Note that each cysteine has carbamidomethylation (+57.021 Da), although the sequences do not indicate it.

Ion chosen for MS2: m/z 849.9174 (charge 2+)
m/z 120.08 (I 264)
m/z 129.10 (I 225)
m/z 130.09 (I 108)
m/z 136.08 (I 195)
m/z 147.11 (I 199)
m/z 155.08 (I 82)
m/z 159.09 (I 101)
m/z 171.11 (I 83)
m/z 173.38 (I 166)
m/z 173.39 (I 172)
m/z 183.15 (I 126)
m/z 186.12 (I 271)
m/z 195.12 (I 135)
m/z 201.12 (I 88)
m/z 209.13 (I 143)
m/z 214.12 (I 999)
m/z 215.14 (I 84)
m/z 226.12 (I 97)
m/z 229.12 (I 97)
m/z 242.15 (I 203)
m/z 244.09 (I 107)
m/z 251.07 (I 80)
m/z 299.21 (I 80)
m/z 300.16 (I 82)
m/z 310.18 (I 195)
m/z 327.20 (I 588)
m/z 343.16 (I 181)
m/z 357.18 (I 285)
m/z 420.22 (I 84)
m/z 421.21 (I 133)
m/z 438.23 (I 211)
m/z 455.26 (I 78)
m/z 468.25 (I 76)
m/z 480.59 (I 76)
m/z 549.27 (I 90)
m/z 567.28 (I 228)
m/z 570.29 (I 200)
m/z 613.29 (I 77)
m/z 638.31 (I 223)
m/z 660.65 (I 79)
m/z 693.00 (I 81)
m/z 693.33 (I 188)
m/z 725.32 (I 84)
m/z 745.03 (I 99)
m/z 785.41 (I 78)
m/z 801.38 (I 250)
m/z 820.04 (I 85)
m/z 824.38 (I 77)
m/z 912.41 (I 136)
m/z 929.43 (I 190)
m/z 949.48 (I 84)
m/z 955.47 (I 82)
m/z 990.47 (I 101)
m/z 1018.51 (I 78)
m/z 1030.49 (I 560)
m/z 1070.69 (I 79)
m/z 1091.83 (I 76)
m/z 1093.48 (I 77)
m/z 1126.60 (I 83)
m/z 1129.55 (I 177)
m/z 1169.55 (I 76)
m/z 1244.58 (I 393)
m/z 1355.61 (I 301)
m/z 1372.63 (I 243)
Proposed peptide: (carb)-GLLQDVTQYAEQYK 0.90
Chemical formula: C75H115N19O26
Theoretical neutral mass: 1697.8261 Da
Explained intensity: 68%
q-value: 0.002
Neutral mass: 1697.820 Da
Order not shown by the fragments: G1-L2
Identified fragments: b2 (214.12), b3 (327.20), y8 (1030.49), y10 (1244.58), y11-NH3 (1355.61), int. LQD (357.18), a2 (186.12), y6 (801.38), y11 (1372.63), y4 (567.28), y1-H2O (129.10), y5 (638.31), y3 (438.23), int. LQ (242.15), b5 (570.29), y1 (147.11), immonium Y (136.08), y2 (310.18), y7 (929.43), int. QDV (343.16), y9 (1129.55), y7-NH3 (912.41), y3-NH3 (421.21), y1-NH3 (130.09), int. QD (244.09), y4-H2O (549.27), int. VT (201.12), y3-H2O (420.22), a3 (299.21), b4 (455.26)

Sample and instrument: Sample details: organism: human gut microbiota; material: fecal microbes (stool). The peptides result from digestion with trypsin. Data were collected with HCD fragmentation on Orbitrap Fusion.